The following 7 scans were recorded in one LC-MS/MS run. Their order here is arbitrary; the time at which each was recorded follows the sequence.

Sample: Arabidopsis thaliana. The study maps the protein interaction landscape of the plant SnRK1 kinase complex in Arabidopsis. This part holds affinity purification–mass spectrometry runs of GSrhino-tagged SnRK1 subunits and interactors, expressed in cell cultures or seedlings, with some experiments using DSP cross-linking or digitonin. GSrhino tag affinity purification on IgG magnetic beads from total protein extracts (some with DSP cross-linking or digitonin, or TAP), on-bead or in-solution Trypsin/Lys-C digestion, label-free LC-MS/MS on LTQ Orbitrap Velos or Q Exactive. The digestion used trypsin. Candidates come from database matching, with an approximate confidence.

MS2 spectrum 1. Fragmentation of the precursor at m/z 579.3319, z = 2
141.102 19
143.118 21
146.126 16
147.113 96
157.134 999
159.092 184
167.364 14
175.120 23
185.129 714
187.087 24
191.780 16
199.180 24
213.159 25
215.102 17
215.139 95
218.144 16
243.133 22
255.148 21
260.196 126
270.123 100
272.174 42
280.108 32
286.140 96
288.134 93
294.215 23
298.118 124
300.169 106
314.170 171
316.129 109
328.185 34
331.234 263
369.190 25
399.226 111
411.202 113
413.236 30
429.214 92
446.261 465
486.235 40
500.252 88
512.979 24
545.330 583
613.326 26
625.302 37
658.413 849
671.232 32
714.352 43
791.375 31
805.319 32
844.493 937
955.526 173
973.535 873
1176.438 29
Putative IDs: {"ALEWLVDALK": 0.99}
Interpreted peaks:
141.102 19 unassigned
143.118 21 unassigned
146.126 16 unassigned
147.113 96 y1
157.134 999 a2
159.092 184 immonium W
167.364 14 unassigned
175.120 23 unassigned
185.129 714 b2
187.087 24 unassigned
191.780 16 unassigned
199.180 24 unassigned
213.159 25 int. LV
215.102 17 int. VD
215.139 95 int. LE-CO
218.144 16 unassigned
243.133 22 int. LE
255.148 21 unassigned
260.196 126 y2
270.123 100 unassigned
272.174 42 int. WL-CO
280.108 32 unassigned
286.140 96 int. VDA
288.134 93 int. EW-CO
294.215 23 unassigned
298.118 124 int. EW-H2O
300.169 106 int. WL
314.170 171 b3
316.129 109 int. EW
328.185 34 int. LVD
331.234 263 y3
369.190 25 unassigned
399.226 111 int. LVDA
411.202 113 int. LEW-H2O
413.236 30 unassigned
429.214 92 int. LEW
446.261 465 y4
486.235 40 unassigned
500.252 88 b4
512.979 24 unassigned
545.330 583 y5
613.326 26 unassigned
625.302 37 unassigned
658.413 849 y6
671.232 32 unassigned
714.352 43 unassigned
791.375 31 unassigned
805.319 32 unassigned
844.493 937 y7
955.526 173 y8-H2O
973.535 873 y8
1176.438 29 unassigned
RT: 35.9 min

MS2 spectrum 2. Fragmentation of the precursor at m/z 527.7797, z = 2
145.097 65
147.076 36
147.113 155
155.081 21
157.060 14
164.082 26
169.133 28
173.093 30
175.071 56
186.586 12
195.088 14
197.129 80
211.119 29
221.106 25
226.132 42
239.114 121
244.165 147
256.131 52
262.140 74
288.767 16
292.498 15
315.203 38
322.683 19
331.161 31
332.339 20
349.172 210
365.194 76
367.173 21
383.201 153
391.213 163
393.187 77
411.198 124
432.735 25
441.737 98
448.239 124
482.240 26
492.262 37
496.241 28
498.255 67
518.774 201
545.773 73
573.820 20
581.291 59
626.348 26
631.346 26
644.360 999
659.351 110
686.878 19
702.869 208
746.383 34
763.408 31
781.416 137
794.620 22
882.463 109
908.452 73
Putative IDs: {"ATTHPVVSDK": 0.99}
Interpreted peaks:
145.097 65 a2
147.076 36 unassigned
147.113 155 y1
155.081 21 b2-H2O
157.060 14 unassigned
164.082 26 unassigned
169.133 28 int. PV-CO
173.093 30 b2
175.071 56 unassigned
186.586 12 unassigned
195.088 14 unassigned
197.129 80 int. PV
211.119 29 int. TH-CO
221.106 25 unassigned
226.132 42 unassigned
239.114 121 int. TH
244.165 147 unassigned
256.131 52 b3-H2O
262.140 74 y2
288.767 16 unassigned
292.498 15 unassigned
315.203 38 unassigned
322.683 19 y6++
331.161 31 y3-H2O
332.339 20 unassigned
349.172 210 y3
365.194 76 unassigned
367.173 21 unassigned
383.201 153 a4
391.213 163 y7++
393.187 77 b4-H2O
411.198 124 b4
432.735 25 y8-H2O++
441.737 98 y8++
448.239 124 y4
482.240 26 unassigned
492.262 37 y9++
496.241 28 unassigned
498.255 67 int. PVVSD
518.774 201 prec-H2O++
545.773 73 unassigned
573.820 20 unassigned
581.291 59 unassigned
626.348 26 y6-H2O
631.346 26 unassigned
644.360 999 y6
659.351 110 unassigned
686.878 19 unassigned
702.869 208 unassigned
746.383 34 unassigned
763.408 31 y7-H2O
781.416 137 y7
794.620 22 unassigned
882.463 109 y8
908.452 73 b9
RT: 20.7 min

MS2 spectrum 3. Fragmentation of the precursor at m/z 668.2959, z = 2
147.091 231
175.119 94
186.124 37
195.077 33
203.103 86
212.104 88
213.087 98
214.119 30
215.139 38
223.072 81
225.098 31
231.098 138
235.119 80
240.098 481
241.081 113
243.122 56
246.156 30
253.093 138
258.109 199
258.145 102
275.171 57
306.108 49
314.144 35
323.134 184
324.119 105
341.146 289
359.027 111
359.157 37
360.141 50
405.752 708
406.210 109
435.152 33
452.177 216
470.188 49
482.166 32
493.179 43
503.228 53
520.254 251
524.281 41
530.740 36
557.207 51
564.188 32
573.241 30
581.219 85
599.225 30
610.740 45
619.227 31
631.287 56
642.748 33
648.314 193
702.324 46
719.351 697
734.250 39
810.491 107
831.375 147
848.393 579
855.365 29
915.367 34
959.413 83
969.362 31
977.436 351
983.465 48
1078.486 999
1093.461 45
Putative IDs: {"EQTEEAQNMQK": 0.99}
Interpreted peaks:
147.091 231 unassigned
175.119 94 unassigned
186.124 37 unassigned
195.077 33 unassigned
203.103 86 int. TE-CO
212.104 88 unassigned
213.087 98 int. TE-H2O
214.119 30 unassigned
215.139 38 unassigned
223.072 81 unassigned
225.098 31 unassigned
231.098 138 int. TE
235.119 80 unassigned
240.098 481 b2-H2O
241.081 113 b2-NH3
243.122 56 unassigned
246.156 30 unassigned
253.093 138 unassigned
258.109 199 b2
258.145 102 y2-NH3
275.171 57 y2
306.108 49 unassigned
314.144 35 int. AQN
323.134 184 unassigned
324.119 105 unassigned
341.146 289 b3-H2O
359.027 111 unassigned
359.157 37 b3
360.141 50 int. TEE
405.752 708 unassigned
406.210 109 y3
435.152 33 unassigned
452.177 216 unassigned
470.188 49 b4-H2O
482.166 32 unassigned
493.179 43 unassigned
503.228 53 y4-NH3
520.254 251 y4
524.281 41 unassigned
530.740 36 y9-H2O++
557.207 51 unassigned
564.188 32 unassigned
573.241 30 unassigned
581.219 85 unassigned
599.225 30 b5-H2O
610.740 45 unassigned
619.227 31 unassigned
631.287 56 y5-NH3
642.748 33 unassigned
648.314 193 y5
702.324 46 y6-NH3
719.351 697 y6
734.250 39 unassigned
810.491 107 unassigned
831.375 147 unassigned
848.393 579 y7
855.365 29 unassigned
915.367 34 unassigned
959.413 83 unassigned
969.362 31 unassigned
977.436 351 y8
983.465 48 unassigned
1078.486 999 y9
1093.461 45 unassigned
RT: 21.3 min

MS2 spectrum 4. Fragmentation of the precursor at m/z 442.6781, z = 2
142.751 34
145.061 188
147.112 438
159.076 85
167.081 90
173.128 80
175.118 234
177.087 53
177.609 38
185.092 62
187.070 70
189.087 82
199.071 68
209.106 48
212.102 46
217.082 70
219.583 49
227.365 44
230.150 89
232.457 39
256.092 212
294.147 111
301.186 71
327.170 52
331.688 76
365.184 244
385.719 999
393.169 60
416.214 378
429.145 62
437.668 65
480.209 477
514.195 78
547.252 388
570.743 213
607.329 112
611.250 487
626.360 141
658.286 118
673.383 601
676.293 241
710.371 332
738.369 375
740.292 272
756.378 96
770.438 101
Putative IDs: {"GSEMDAM[Oxidation]K": 0.99}
Interpreted peaks:
142.751 34 unassigned
145.061 188 b2
147.112 438 y1
159.076 85 unassigned
167.081 90 unassigned
173.128 80 unassigned
175.118 234 unassigned
177.087 53 unassigned
177.609 38 unassigned
185.092 62 unassigned
187.070 70 unassigned
189.087 82 unassigned
199.071 68 unassigned
209.106 48 unassigned
212.102 46 unassigned
217.082 70 unassigned
219.583 49 unassigned
227.365 44 unassigned
230.150 89 y2-CH4SO
232.457 39 unassigned
256.092 212 b3-H2O
294.147 111 y2
301.186 71 y3-CH4SO
327.170 52 unassigned
331.688 76 unassigned
365.184 244 y3
385.719 999 unassigned
393.169 60 unassigned
416.214 378 y4-CH4SO
429.145 62 unassigned
437.668 65 unassigned
480.209 477 y4
514.195 78 unassigned
547.252 388 y5-CH4SO
570.743 213 unassigned
607.329 112 unassigned
611.250 487 y5
626.360 141 unassigned
658.286 118 unassigned
673.383 601 unassigned
676.293 241 y6-CH4SO
710.371 332 unassigned
738.369 375 unassigned
740.292 272 y6
756.378 96 unassigned
770.438 101 unassigned
RT: 20.5 min

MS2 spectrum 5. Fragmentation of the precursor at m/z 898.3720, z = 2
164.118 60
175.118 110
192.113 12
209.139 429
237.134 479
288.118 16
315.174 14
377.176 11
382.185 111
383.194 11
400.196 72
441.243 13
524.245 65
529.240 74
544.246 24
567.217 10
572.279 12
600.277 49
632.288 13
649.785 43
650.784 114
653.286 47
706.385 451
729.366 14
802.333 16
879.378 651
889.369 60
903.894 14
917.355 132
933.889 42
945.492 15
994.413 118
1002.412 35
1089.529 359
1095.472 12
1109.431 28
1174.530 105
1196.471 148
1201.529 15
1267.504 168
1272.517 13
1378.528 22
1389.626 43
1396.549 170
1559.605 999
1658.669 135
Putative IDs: {"HVYEASDDPEEFSDR": 0.99}
Interpreted peaks:
164.118 60 unassigned
175.118 110 y1
192.113 12 unassigned
209.139 429 a2
237.134 479 b2
288.118 16 int. EAS
315.174 14 unassigned
377.176 11 y3
382.185 111 b3-H2O
383.194 11 unassigned
400.196 72 b3
441.243 13 unassigned
524.245 65 y4
529.240 74 b4
544.246 24 unassigned
567.217 10 unassigned
572.279 12 a5
600.277 49 b5
632.288 13 unassigned
649.785 43 unassigned
650.784 114 unassigned
653.286 47 y5
706.385 451 unassigned
729.366 14 unassigned
802.333 16 b7
879.378 651 y7
889.369 60 prec-H2O++
903.894 14 unassigned
917.355 132 b8
933.889 42 unassigned
945.492 15 unassigned
994.413 118 y8
1002.412 35 unassigned
1089.529 359 unassigned
1095.472 12 unassigned
1109.431 28 y9
1174.530 105 unassigned
1196.471 148 y10
1201.529 15 unassigned
1267.504 168 y11
1272.517 13 unassigned
1378.528 22 y12-H2O
1389.626 43 unassigned
1396.549 170 y12
1559.605 999 y13
1658.669 135 y14
RT: 26.1 min

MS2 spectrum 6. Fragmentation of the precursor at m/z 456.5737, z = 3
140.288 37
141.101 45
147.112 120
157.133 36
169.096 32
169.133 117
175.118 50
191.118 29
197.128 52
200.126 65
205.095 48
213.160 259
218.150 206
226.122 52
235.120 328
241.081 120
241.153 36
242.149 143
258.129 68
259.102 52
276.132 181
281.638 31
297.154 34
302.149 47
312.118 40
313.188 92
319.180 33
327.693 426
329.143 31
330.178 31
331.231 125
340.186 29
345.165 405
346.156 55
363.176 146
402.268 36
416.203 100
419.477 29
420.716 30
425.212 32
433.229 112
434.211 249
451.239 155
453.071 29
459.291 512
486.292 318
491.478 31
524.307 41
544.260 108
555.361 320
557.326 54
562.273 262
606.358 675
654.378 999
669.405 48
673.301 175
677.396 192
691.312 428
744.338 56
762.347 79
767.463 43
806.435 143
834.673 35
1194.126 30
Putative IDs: {"HPQAQEAFGALAK": 0.99}
Interpreted peaks:
140.288 37 unassigned
141.101 45 unassigned
147.112 120 y1
157.133 36 unassigned
169.096 32 unassigned
169.133 117 unassigned
175.118 50 unassigned
191.118 29 unassigned
197.128 52 unassigned
200.126 65 unassigned
205.095 48 int. FG
213.160 259 unassigned
218.150 206 y2
226.122 52 unassigned
235.120 328 b2
241.081 120 unassigned
241.153 36 unassigned
242.149 143 int. GAL
258.129 68 unassigned
259.102 52 unassigned
276.132 181 int. AFG
281.638 31 b5++
297.154 34 int. PQA
302.149 47 unassigned
312.118 40 unassigned
313.188 92 int. GALA
319.180 33 unassigned
327.693 426 unassigned
329.143 31 int. AQE
330.178 31 unassigned
331.231 125 y3
340.186 29 unassigned
345.165 405 b3-H2O
346.156 55 b6++
363.176 146 b3
402.268 36 y4
416.203 100 b4-H2O
419.477 29 unassigned
420.716 30 unassigned
425.212 32 int. PQAQ
433.229 112 unassigned
434.211 249 b4
451.239 155 unassigned
453.071 29 unassigned
459.291 512 y5
486.292 318 unassigned
491.478 31 unassigned
524.307 41 unassigned
544.260 108 b5-H2O
555.361 320 unassigned
557.326 54 unassigned
562.273 262 b5
606.358 675 y6
654.378 999 unassigned
669.405 48 unassigned
673.301 175 b6-H2O
677.396 192 y7
691.312 428 b6
744.338 56 b7-H2O
762.347 79 b7
767.463 43 unassigned
806.435 143 y8
834.673 35 unassigned
1194.126 30 unassigned
RT: 26.9 min

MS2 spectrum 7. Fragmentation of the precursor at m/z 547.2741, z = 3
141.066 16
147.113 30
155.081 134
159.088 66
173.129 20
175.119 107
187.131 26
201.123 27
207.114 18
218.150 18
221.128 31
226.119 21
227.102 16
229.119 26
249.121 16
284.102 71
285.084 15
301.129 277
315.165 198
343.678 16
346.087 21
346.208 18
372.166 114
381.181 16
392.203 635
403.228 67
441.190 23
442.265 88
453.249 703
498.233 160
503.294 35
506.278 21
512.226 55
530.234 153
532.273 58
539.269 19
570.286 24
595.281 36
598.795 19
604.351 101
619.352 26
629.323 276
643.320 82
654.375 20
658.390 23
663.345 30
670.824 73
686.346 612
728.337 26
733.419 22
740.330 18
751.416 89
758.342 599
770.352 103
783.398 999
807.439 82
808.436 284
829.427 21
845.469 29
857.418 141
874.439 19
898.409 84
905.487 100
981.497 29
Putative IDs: {"YHASAIDVPGPEVER": 0.99}
Interpreted peaks:
141.066 16 unassigned
147.113 30 unassigned
155.081 134 int. PG
159.088 66 unassigned
173.129 20 unassigned
175.119 107 y1
187.131 26 unassigned
201.123 27 int. ID-CO
207.114 18 unassigned
218.150 18 unassigned
221.128 31 unassigned
226.119 21 unassigned
227.102 16 int. PE
229.119 26 int. ID
249.121 16 unassigned
284.102 71 unassigned
285.084 15 unassigned
301.129 277 b2
315.165 198 y5++
343.678 16 y6++
346.087 21 unassigned
346.208 18 unassigned
372.166 114 b3
381.181 16 unassigned
392.203 635 y7++
403.228 67 y3
441.190 23 b4-H2O
442.265 88 unassigned
453.249 703 unassigned
498.233 160 unassigned
503.294 35 unassigned
506.278 21 unassigned
512.226 55 b5-H2O
530.234 153 b5
532.273 58 y4
539.269 19 unassigned
570.286 24 unassigned
595.281 36 unassigned
598.795 19 unassigned
604.351 101 unassigned
619.352 26 unassigned
629.323 276 y5
643.320 82 b6
654.375 20 unassigned
658.390 23 unassigned
663.345 30 unassigned
670.824 73 unassigned
686.346 612 y6
728.337 26 unassigned
733.419 22 unassigned
740.330 18 b7-H2O
751.416 89 unassigned
758.342 599 b7
770.352 103 unassigned
783.398 999 y7
807.439 82 unassigned
808.436 284 unassigned
829.427 21 unassigned
845.469 29 unassigned
857.418 141 b8
874.439 19 unassigned
898.409 84 unassigned
905.487 100 unassigned
981.497 29 unassigned
RT: 27.6 min